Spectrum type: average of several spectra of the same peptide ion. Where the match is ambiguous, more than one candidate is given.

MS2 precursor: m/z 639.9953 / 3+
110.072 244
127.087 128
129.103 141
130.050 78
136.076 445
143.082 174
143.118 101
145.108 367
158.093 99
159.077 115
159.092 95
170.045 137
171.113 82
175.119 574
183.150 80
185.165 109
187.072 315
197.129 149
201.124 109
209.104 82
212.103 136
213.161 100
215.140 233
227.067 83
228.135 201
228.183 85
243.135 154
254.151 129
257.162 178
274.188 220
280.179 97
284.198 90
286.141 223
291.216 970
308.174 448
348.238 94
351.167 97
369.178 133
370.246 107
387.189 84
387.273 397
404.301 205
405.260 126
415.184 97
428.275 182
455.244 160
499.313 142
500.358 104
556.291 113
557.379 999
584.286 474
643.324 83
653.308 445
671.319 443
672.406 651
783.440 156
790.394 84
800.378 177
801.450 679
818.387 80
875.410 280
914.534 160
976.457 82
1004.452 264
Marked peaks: 175.119 y1+ +R | 274.188 y2+ +V | 387.273 y3+ +I | 500.358 y4+ +I | 557.379 y5+ +G | 672.406 y6+ +D | 801.450 y7+ +E | 914.534 y8+ +I | 308.174 b1+ +(itraq4)-Y | 455.244 b2+ +F | 584.286 b3+ +E | 671.319 b4+ +S | 818.387 b5+ +F | 875.410 b6+ +G | 1004.452 b7+ +E | 158.093 y1-NH3+ | 257.162 y2-NH3+ | 370.246 y3-NH3+ | 783.440 y7-H2O+ | 653.308 b4-H2O+ | 800.378 b5-H2O+ | 280.179 a1+ | 556.291 a3+ | 643.324 a4+ | 790.394 a5+ | 976.457 a7+ | 143.118 GI-CO internal | 159.077 GE-CO internal | 171.113 GI internal | 185.165 IV-CO internal | 187.072 GE internal | 213.161 IV internal | 215.140 EI-CO internal | 243.135 EI internal | 284.198 GII internal | 286.141 DGI internal | 415.184 IEDG internal | 136.076 imm. Y | 145.108 tag ion
Peptide: (itraq4)-YFESFGEIEDGIIVR (99%)
Elemental formula: C86[13C]3H132N19[15N]O27 | Calculated mass: 1916.9642 Da | Bond coverage: 14 of 14

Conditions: Sample from Plasmodium falciparum. Fragmented using HCD.